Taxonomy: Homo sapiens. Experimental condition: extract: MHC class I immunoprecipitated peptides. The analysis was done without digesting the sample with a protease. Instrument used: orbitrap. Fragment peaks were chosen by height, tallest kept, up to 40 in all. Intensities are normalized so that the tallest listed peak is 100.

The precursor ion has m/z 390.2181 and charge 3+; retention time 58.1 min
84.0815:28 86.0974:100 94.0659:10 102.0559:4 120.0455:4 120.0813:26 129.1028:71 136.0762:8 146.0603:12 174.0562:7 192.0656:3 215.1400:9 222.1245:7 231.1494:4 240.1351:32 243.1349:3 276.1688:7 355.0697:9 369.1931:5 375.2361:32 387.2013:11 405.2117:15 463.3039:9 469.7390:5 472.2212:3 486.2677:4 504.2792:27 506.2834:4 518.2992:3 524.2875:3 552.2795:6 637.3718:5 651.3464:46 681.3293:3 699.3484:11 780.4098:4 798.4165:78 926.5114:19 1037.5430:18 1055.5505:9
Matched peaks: [(375.2361, "y3 +TRV"), (504.2792, "y4 +E"), (651.3464, "y5 +F"), (798.4165, "y6 +F"), (926.5114, "y7 +K"), (1055.5505, "y8 +E"), (243.1349, "b2 +LE"), (518.2992, "b4 +KF"), (486.2677, "y4-H2O"), (780.4098, "y6-H2O"), (1037.5430, "y8-H2O"), (215.1400, "a2"), (276.1688, "int(KF)"), (387.2013, "int(ETR)"), (405.2117, "int(EKF)"), (552.2795, "int(EKFF)"), (84.0815, "imm. K-NH3"), (86.0974, "imm. L/I"), (102.0559, "imm. E"), (120.0813, "imm. F")]
Possible peptides:
1) LEKFFETRV	0.99
Modified residues: none
Chemical formula: C55H85N13O15
Precursor mass error: +3.1 ppm
Intensity explained: 68%
Cleavages seen: 6 of 8
Taxon: Homo sapiens